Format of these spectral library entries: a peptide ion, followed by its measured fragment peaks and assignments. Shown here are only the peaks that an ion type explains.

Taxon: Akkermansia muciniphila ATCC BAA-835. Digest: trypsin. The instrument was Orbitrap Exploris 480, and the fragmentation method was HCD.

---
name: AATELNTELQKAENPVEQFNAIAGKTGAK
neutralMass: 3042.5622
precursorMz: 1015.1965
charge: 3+
peak_mz: [129.102, 244.129, 355.162, 373.170, 376.219, 468.248, 486.257, 561.337, 632.372, 745.457, 757.391, 765.920, 816.497, 930.519, 1009.517, 1077.603, 1107.609, 1188.623, 1205.655, 1222.637, 1271.173, 1279.658, 1334.700, 1399.708, 1400.730, 1513.750, 1530.814]
intensity: [339, 178, 291, 232, 185, 156, 181, 291, 529, 323, 213, 418, 252, 999, 267, 388, 150, 175, 307, 230, 145, 448, 396, 154, 157, 254, 151]
ann: ["y1-H2O", "b3", "b4-H2O", "b4", "y4", "b5-H2O", "b5", "y6", "y7", "y8", "b14++", "y15++", "y9", "y10", "precursor-NH3+++", "y11", "y21++", "y12-NH3", "y12", "y23++", "y24-NH3++", "y24++", "y13", "b13", "y26++", "b14", "y15"]
Posterior probability: 99%